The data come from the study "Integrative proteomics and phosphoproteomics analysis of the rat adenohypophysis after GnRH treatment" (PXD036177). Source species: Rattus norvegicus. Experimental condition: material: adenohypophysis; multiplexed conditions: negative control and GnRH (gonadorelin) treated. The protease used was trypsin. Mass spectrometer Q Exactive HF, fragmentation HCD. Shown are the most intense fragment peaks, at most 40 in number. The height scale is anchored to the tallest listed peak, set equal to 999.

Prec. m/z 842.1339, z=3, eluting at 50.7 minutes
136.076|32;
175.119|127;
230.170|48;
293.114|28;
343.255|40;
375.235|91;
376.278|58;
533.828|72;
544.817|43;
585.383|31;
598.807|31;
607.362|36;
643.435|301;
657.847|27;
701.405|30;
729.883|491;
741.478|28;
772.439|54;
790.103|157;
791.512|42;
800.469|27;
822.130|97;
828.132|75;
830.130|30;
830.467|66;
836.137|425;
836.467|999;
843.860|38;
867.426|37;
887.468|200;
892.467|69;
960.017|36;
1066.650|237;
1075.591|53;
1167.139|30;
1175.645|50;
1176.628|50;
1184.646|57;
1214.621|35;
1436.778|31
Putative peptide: no peptide assigned